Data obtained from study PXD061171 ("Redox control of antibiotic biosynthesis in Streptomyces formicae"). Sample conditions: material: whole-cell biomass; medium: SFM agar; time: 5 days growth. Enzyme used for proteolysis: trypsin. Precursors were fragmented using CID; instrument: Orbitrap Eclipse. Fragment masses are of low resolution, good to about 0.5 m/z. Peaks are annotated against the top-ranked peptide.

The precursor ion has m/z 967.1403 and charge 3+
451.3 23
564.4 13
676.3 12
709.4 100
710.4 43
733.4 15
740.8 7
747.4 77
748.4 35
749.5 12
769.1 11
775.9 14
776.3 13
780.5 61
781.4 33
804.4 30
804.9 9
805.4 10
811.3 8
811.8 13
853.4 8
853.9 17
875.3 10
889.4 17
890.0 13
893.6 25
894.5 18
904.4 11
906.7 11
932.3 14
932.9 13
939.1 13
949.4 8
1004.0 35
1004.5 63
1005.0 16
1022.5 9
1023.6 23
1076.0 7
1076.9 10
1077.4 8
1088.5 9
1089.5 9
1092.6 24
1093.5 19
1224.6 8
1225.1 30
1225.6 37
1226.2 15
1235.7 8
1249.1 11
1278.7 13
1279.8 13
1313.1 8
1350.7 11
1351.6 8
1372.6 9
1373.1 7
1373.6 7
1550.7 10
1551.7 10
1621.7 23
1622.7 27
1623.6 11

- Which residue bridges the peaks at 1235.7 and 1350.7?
  The separation is 115.0, consistent with aspartate (D) at residue mass 115.0.

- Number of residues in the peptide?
  The peptide has 23 residues.

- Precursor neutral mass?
  In daltons, 2898.399, from (m/z − 1.00728) × 3.

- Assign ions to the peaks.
  709.4 (y_6), 710.4 (y_6 M+1), 747.4 (b_4), 748.4 (b_4 M+1), 775.9 (b_11^2+ or y_14^2+), 780.5 (y_7), 781.4 (y_7 M+1), 804.4 (y_21^3+), 811.3 (b_12^2+), 893.6 (y_8), 894.5 (y_8 M+1), 904.4 (b_13^2+), 906.7 (y_16^2+), 1004.0 (b_15^2+), 1076.9 (y_19^2+), 1088.5 (b_7), 1092.6 (y_10), 1093.5 (y_10 M+1), 1235.7 (b_8), 1278.7 (y_11), 1279.8 (y_11 M+1), 1313.1 (b_21^2+), 1350.7 (b_9), 1351.6 (b_9 M+1), 1550.7 (b_11), 1551.7 (b_11 M+1), 1621.7 (b_12), 1622.7 (b_12 M+1)

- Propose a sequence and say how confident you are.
  (tmtpro)-ANWAPEDFDEAAWQAIAPHAQTR (0.99)

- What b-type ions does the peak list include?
  b4, b7, b8, b9, b11, b12, b13, b15 and b21.